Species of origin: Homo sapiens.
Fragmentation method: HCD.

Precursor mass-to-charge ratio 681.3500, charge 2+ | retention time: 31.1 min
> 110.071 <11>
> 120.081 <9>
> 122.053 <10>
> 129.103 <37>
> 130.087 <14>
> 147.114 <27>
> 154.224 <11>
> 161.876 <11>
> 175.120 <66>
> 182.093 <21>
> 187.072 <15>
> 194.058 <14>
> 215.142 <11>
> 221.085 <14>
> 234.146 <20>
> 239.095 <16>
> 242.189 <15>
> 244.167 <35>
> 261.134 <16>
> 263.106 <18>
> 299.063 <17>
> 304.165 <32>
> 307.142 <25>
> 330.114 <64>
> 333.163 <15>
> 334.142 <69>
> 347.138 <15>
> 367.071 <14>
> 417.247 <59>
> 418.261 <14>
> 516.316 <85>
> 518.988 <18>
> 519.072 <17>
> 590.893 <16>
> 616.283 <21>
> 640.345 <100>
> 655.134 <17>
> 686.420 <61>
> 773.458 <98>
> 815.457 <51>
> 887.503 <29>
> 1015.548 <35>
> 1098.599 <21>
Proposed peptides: {"QAM[+15.9949]QNSGIVLER": 0.99}
PTMs: oxidation on M3; Formula: C55H96N18O20S; Calculated monoisotopic mass: 1360.6769 Da; Precursor mass error: +6.3 ppm; Observed mass: 1360.685 Da; Residues whose order the peaks leave open: Q1-M3, G7-I8
Peaks accounted for: 175.120 -> y(1) | 182.093 -> b(2)-H2O | 304.165 -> y(2) | 330.114 -> b(3)-NH3 | 347.138 -> b(3) | 417.247 -> y(3) | 516.316 -> y(4) | 686.420 -> y(6) | 773.458 -> y(7) | 887.503 -> y(8) | 1015.548 -> y(9) | 1098.599 -> y(10)-CH4SO